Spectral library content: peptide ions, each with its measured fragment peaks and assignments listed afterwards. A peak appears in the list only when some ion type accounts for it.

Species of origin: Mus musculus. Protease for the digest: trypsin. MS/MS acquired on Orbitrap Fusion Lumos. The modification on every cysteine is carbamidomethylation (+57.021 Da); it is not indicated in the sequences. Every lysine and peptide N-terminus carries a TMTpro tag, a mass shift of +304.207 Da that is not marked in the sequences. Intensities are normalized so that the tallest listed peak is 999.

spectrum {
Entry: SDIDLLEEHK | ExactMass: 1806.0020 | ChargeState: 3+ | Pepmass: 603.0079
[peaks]
110.071;308 [immonium H] 229.118;45 [internal DI]
243.134;37 [internal LE] 294.693;192 [y2(2+)]
305.214;210 [intact tag] 350.209;80 [y3-H2O(2+)]
359.215;45 [y3(2+)] 392.246;53 [b1]
451.320;708 [y1] 507.273;250 [b2]
588.378;243 [y2] 620.357;98 [b3]
699.410;51 [y3-H2O] 717.421;85 [y3]
735.384;999 [b4] 820.472;54 [a5]
828.452;54 [y4-H2O] 846.463;143 [y4]
848.468;397 [b5] 959.547;61 [y5]
961.551;94 [b6] 1090.595;71 [b7]
1219.636;55 [b8]
}
ID confidence: confident